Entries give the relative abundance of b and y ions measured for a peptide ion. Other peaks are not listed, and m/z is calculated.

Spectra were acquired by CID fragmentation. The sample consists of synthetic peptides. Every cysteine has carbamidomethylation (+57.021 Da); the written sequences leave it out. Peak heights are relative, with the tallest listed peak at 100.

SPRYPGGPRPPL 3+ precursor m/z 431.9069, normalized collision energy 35
	132.102 (2) y(1)
	171.100 (1) b(3)^2
	185.092 (4) b(2)
	229.155 (8) y(2)
	252.632 (10) b(4)^2
	290.184 (59) y(5)^2
	301.158 (13) b(5)^2
	318.695 (46) y(6)^2
	326.207 (27) y(3)
	329.669 (34) b(6)^2
	341.193 (4) b(3)
	358.180 (85) b(7)^2
	395.732 (28) y(8)^2
	406.706 (4) b(8)^2
	477.264 (8) y(9)^2
	482.309 (6) y(4)
	484.757 (100) b(9)^2
	504.257 (24) b(4)
	533.283 (41) b(10)^2
	555.314 (42) y(10)^2
	579.361 (78) y(5)
	581.809 (9) b(11)^2
	601.309 (2) b(5)
	603.841 (45) y(11)^2
	636.383 (32) y(6)
	658.331 (23) b(6)
	693.404 (21) y(7)
	715.352 (24) b(7)
	790.457 (1) y(8)

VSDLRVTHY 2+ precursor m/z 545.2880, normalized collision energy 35
	182.081 (6) y(1)
	187.108 (3) b(2)
	260.132 (1) y(4)^2
	286.164 (1) b(5)^2
	302.135 (5) b(3)
	319.140 (17) y(2)
	335.698 (1) b(6)^2
	338.182 (1) y(5)^2
	386.222 (2) b(7)^2
	394.724 (74) y(6)^2
	415.219 (1) b(4)
	420.188 (7) y(3)
	452.238 (15) y(7)^2
	454.751 (100) b(8)^2
	495.754 (21) y(8)^2
	519.256 (5) y(4)
	571.320 (8) b(5)
	670.388 (10) b(6)
	675.357 (5) y(5)
	771.436 (37) b(7)
	788.441 (9) y(6)
	903.468 (9) y(7)
	908.495 (13) b(8)
	990.500 (5) y(8)

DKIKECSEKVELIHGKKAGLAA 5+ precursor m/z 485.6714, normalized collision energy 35
	161.092 (10) y(2)
	179.110 (1) b(3)^2
	205.455 (1) b(5)^3
	239.154 (1) y(8)^3
	243.158 (5) b(4)^2
	244.129 (13) b(2)
	258.799 (1) b(6)^3
	274.176 (2) y(3)
	287.809 (3) b(7)^3
	307.679 (5) b(5)^2
	322.535 (4) y(10)^3
	329.716 (4) y(7)^2
	331.198 (2) y(4)
	357.213 (15) b(3)
	358.227 (30) y(8)^2
	360.229 (3) y(11)^3
	373.522 (3) b(9)^3
	406.545 (26) b(10)^3
	426.756 (16) y(9)^2
	431.210 (7) b(7)^2
	436.266 (47) y(13)^3
	449.559 (16) b(11)^3
	478.965 (100) y(14)^3
	495.732 (12) b(8)^2
	521.979 (8) y(15)^3
	524.948 (8) b(13)^3
	530.330 (10) y(6)
	539.840 (62) y(11)^2
	550.989 (45) y(16)^3
	559.779 (40) b(9)^2
	570.635 (39) b(14)^3
	589.642 (35) b(15)^3
	604.333 (53) y(17)^3
	604.362 (53) y(12)^2
	609.313 (15) b(10)^2
	614.351 (10) b(5)
	632.340 (3) b(16)^3
	647.347 (44) y(18)^3
	653.896 (22) y(13)^2
	658.425 (9) y(7)
	675.038 (11) b(17)^3
	690.045 (27) y(19)^3
	715.446 (14) y(8)
	717.725 (5) b(19)^3
	717.943 (5) y(14)^2
	727.740 (2) y(20)^3
	730.377 (17) b(12)^2
	755.419 (1) b(20)^3
	770.438 (1) y(21)^3
	774.381 (2) b(6)
	779.098 (3) b(21)^3
	782.464 (2) y(15)^2
	786.919 (25) b(13)^2
	825.981 (3) y(16)^2
	852.505 (2) y(9)
	855.448 (1) b(14)^2
	990.456 (6) b(8)
	1047.572 (1) b(18)^2
	1118.551 (1) b(9)
	1217.620 (1) b(10)

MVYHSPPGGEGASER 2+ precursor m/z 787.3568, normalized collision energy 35
	231.116 (1) b(2)
	304.162 (1) y(2)
	353.162 (1) y(7)^2
	391.194 (1) y(3)
	394.180 (1) b(3)
	430.199 (1) y(9)^2
	435.202 (1) b(8)^2
	462.231 (1) y(4)
	478.725 (5) y(10)^2
	519.252 (5) y(5)
	522.241 (1) y(11)^2
	528.234 (1) b(10)^2
	531.238 (11) b(4)
	556.745 (1) b(11)^2
	590.771 (14) y(12)^2
	592.264 (2) b(12)^2
	618.270 (47) b(5)
	635.780 (1) b(13)^2
	648.295 (2) y(6)
	672.302 (16) y(13)^2
	700.301 (1) b(14)^2
	705.316 (2) y(7)
	715.323 (2) b(6)
	721.837 (3) y(14)^2
	762.338 (5) y(8)
	812.376 (1) b(7)
	859.390 (8) y(9)
	869.397 (1) b(8)
	926.419 (1) b(9)
	956.443 (100) y(10)
	1043.475 (35) y(11)
	1055.462 (3) b(10)
	1180.534 (3) y(12)
	1183.520 (2) b(12)
	1270.552 (1) b(13)
	1343.597 (2) y(13)
	1399.595 (1) b(14)

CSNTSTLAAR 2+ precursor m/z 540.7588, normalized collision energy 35
	175.119 (7) y(1)
	246.156 (7) y(2)
	248.070 (7) b(2)
	266.166 (1) y(5)^2
	309.682 (1) y(6)^2
	317.193 (10) y(3)
	360.206 (1) y(7)^2
	362.113 (5) b(3)
	417.227 (1) y(8)^2
	430.277 (7) y(4)
	460.743 (1) y(9)^2
	463.161 (9) b(4)
	531.325 (100) y(5)
	550.193 (1) b(5)
	618.357 (21) y(6)
	651.240 (2) b(6)
	719.405 (13) y(7)
	764.324 (2) b(7)
	833.448 (21) y(8)
	835.361 (2) b(8)
	906.399 (6) b(9)
	920.480 (2) y(9)

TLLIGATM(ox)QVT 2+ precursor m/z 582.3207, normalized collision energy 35
	215.139 (13) b(2)
	219.134 (3) y(2)
	328.223 (36) b(3)
	347.193 (6) y(3)
	441.307 (45) b(4)
	494.228 (20) y(4)
	498.329 (6) b(5)
	569.366 (100) b(6)
	595.276 (66) y(5)
	666.313 (5) y(6)
	670.413 (15) b(7)
	723.334 (64) y(7)
	817.449 (9) b(8)
	836.418 (31) y(8)
	945.507 (40) b(9)
	949.502 (3) y(9)
	1044.576 (33) b(10)

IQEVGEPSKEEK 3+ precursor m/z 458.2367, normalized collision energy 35
	138.581 (1) y(2)^2
	147.113 (3) y(1)
	203.103 (1) y(3)^2
	242.150 (67) b(2)
	267.150 (1) y(4)^2
	276.155 (9) y(2)
	310.666 (1) y(5)^2
	359.193 (40) y(6)^2
	371.193 (16) b(3)
	405.198 (3) y(3)
	452.225 (5) y(8)^2
	470.261 (5) b(4)
	501.759 (44) y(9)^2
	527.282 (3) b(5)
	533.293 (3) y(4)
	549.277 (11) b(10)^2
	613.799 (8) b(11)^2
	620.325 (2) y(5)
	630.309 (100) y(11)^2
	656.325 (7) b(6)
	717.378 (28) y(6)
	753.378 (1) b(7)
	840.410 (1) b(8)
	846.420 (1) y(7)
	903.442 (6) y(8)
	968.505 (1) b(9)
	1002.510 (1) y(9)
	1097.547 (1) b(10)
	1131.553 (1) y(10)
	1226.590 (1) b(11)

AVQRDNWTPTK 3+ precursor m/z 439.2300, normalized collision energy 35
	147.113 (1) y(1)
	171.113 (13) b(2)
	173.110 (1) y(3)^2
	223.634 (1) y(4)^2
	228.140 (1) b(4)^2
	248.160 (1) y(2)
	285.653 (1) b(5)^2
	299.171 (2) b(3)
	316.674 (2) y(5)^2
	342.675 (3) b(6)^2
	345.213 (9) y(3)
	431.209 (1) y(7)^2
	435.714 (1) b(7)^2
	446.261 (7) y(4)
	455.272 (1) b(4)
	486.238 (3) b(8)^2
	509.259 (8) y(8)^2
	570.299 (1) b(5)
	573.289 (100) y(9)^2
	585.289 (3) b(10)^2
	622.823 (4) y(10)^2
	632.340 (3) y(5)
	684.342 (2) b(6)
	746.383 (1) y(6)
	861.410 (1) y(7)
	1017.511 (1) y(8)

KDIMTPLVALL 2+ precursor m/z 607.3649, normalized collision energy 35
	244.129 (1) b(2)
	245.186 (6) y(2)
	295.154 (1) b(5)^2
	316.223 (5) y(3)
	357.213 (1) b(3)
	400.223 (1) b(7)^2
	415.292 (2) y(4)
	449.757 (4) b(8)^2
	485.276 (50) b(9)^2
	488.254 (11) b(4)
	528.376 (16) y(5)
	541.818 (100) b(10)^2
	589.301 (32) b(5)
	625.428 (23) y(6)
	686.354 (1) b(6)
	726.476 (6) y(7)
	799.438 (4) b(7)
	857.516 (1) y(8)
	898.507 (23) b(8)
	969.544 (47) b(9)
	970.601 (21) y(9)
	1082.628 (7) b(10)
	1085.627 (1) y(10)

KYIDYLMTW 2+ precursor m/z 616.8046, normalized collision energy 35
	205.097 (34) y(1)
	292.166 (2) b(2)
	306.145 (68) y(2)
	342.174 (1) b(5)^2
	405.250 (14) b(3)
	437.185 (25) y(3)
	464.236 (1) b(7)^2
	514.760 (14) b(8)^2
	520.277 (13) b(4)
	550.269 (30) y(4)
	683.340 (39) b(5)
	713.333 (9) y(5)
	796.424 (44) b(6)
	828.360 (11) y(6)
	927.464 (96) b(7)
	941.444 (3) y(7)
	1028.512 (100) b(8)
	1104.507 (1) y(8)

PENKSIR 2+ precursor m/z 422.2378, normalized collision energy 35
	175.119 (9) y(1)
	227.103 (33) b(2)
	235.124 (16) b(4)^2
	252.169 (1) y(4)^2
	288.203 (2) y(2)
	309.190 (19) y(5)^2
	335.182 (1) b(6)^2
	341.146 (9) b(3)
	373.711 (9) y(6)^2
	375.235 (31) y(3)
	469.241 (8) b(4)
	503.330 (15) y(4)
	556.273 (2) b(5)
	617.373 (100) y(5)
	669.357 (4) b(6)
	746.416 (19) y(6)

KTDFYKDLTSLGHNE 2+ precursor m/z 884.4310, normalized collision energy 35
	262.103 (2) y(2)
	345.177 (6) b(3)
	379.177 (1) y(7)^2
	399.162 (7) y(3)
	449.719 (1) b(7)^2
	456.184 (23) y(4)
	492.245 (6) b(4)
	493.233 (2) y(9)^2
	506.261 (2) b(8)^2
	557.280 (3) y(10)^2
	569.268 (13) y(5)
	600.301 (3) b(10)^2
	655.309 (17) b(5)
	656.300 (28) y(6)
	685.354 (6) b(12)^2
	712.346 (9) y(12)^2
	753.883 (53) b(13)^2
	757.348 (25) y(7)
	783.404 (31) b(6)
	810.904 (100) b(14)^2
	820.384 (62) y(14)^2
	870.432 (26) y(8)
	898.430 (11) b(7)
	985.458 (33) y(9)
	1011.515 (13) b(8)
	1112.562 (20) b(9)
	1113.553 (26) y(10)
	1199.594 (12) b(10)
	1276.617 (14) y(11)
	1312.678 (30) b(11)
	1369.700 (14) b(12)
	1423.685 (14) y(12)
	1506.759 (5) b(13)
	1538.712 (5) y(13)
	1620.802 (1) b(14)
	1639.760 (2) y(14)

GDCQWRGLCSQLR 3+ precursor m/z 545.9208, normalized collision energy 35
	173.056 (7) b(2)
	175.119 (8) y(1)
	252.150 (2) y(4)^2
	288.203 (13) y(2)
	332.166 (18) y(5)^2
	333.086 (18) b(3)
	388.708 (6) y(6)^2
	402.166 (18) b(6)^2
	416.262 (17) y(3)
	417.219 (18) y(7)^2
	461.145 (22) b(4)
	487.219 (74) b(8)^2
	495.269 (71) y(8)^2
	503.294 (48) y(4)
	567.234 (24) b(9)^2
	588.309 (100) y(9)^2
	610.750 (9) b(10)^2
	647.224 (17) b(5)
	652.338 (93) y(10)^2
	663.324 (91) y(5)
	674.780 (19) b(11)^2
	731.322 (19) b(12)^2
	732.353 (91) y(11)^2
	776.408 (4) y(6)
	803.325 (7) b(6)
	833.430 (28) y(7)
	860.347 (3) b(7)
	973.431 (5) b(8)
	989.531 (1) y(8)
	1133.462 (1) b(9)

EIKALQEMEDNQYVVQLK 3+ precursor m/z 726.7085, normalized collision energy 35
	243.134 (3) b(2)
	244.166 (2) y(4)^2
	260.197 (9) y(2)
	278.179 (1) b(5)^2
	293.700 (1) y(5)^2
	342.208 (1) b(6)^2
	371.229 (12) b(3)
	375.231 (2) y(6)^2
	388.255 (25) y(3)
	406.729 (2) b(7)^2
	439.261 (3) y(7)^2
	442.266 (4) b(4)
	472.250 (2) b(8)^2
	487.324 (60) y(4)
	496.282 (5) y(8)^2
	536.771 (3) b(9)^2
	553.796 (5) y(9)^2
	555.350 (6) b(5)
	586.392 (51) y(5)
	594.284 (7) b(10)^2
	618.317 (10) y(10)^2
	651.306 (12) b(11)^2
	683.409 (19) b(6)
	683.837 (19) y(11)^2
	715.335 (100) b(12)^2
	748.359 (7) y(12)^2
	749.456 (74) y(6)
	796.867 (28) b(13)^2
	812.388 (17) y(13)^2
	812.451 (17) b(7)
	846.401 (41) b(14)^2
	868.930 (2) y(14)^2
	877.514 (13) y(7)
	895.935 (43) b(15)^2
	904.448 (7) y(15)^2
	943.492 (7) b(8)
	959.964 (36) b(16)^2
	968.496 (21) y(16)^2
	991.557 (10) y(8)
	1016.506 (53) b(17)^2
	1072.534 (6) b(9)
	1106.584 (12) y(9)
	1187.561 (5) b(10)
	1235.627 (8) y(10)
	1301.604 (3) b(11)
	1366.667 (1) y(11)
	1429.663 (1) b(12)
	1495.710 (1) y(12)
	1592.726 (1) b(13)
	1623.768 (1) y(13)
	1691.795 (1) b(14)